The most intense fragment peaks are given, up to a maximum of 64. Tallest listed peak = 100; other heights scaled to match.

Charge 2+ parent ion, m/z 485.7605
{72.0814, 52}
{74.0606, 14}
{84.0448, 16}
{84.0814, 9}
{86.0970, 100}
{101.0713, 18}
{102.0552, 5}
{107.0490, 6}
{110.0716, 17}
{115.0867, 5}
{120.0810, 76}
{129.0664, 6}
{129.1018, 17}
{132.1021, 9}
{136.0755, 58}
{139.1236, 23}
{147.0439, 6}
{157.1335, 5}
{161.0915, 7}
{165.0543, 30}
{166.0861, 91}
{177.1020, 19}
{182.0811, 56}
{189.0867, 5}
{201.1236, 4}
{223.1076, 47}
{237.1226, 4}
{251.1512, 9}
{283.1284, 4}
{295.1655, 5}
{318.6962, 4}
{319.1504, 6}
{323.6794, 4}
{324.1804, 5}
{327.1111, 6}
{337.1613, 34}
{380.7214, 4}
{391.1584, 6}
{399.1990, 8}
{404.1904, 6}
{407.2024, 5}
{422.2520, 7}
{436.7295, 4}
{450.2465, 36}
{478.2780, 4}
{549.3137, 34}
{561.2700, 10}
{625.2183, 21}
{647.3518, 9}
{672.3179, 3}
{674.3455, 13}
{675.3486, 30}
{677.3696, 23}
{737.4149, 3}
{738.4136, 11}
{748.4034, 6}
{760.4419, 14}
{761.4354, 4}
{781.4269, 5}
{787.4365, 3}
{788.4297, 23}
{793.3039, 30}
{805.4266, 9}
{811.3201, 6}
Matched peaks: immonium V 72.0814, immonium Q-NH3 84.0448, immonium L/I 86.0970, immonium Q 101.0713, immonium H 110.0716, immonium F 120.0810, internal AG 129.0664, y1+ 166.0861, y2+ 223.1076, internal HL 251.1512, b3-H2O+ 319.1504, b3+ 337.1613, y4-H2O+ 404.1904, a4+ 422.2520, b4+ 450.2465, internal QHLV 478.2780, b5+ 549.3137, b6+ 677.3696, b7+ 748.4034, b8+ 805.4266
Best candidate: AQHLVQAGF, 0.99
Modifications: none
Error: +3.3 ppm
Backbone bonds with an ion: 6 of 8
Observed mass: 969.506 Da

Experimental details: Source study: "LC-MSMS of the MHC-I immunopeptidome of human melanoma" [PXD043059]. Organism(s): Homo sapiens. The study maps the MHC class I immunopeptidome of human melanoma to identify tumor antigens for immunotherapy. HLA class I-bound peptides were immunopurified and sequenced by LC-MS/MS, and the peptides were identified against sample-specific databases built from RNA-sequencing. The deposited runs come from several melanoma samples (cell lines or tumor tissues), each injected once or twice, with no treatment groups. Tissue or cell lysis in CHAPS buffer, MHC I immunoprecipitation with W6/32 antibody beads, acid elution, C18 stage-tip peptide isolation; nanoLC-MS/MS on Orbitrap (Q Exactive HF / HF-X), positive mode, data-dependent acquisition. Sample conditions: extract: MHC class I immunoprecipitated peptides. The peptides were measured without protease digestion.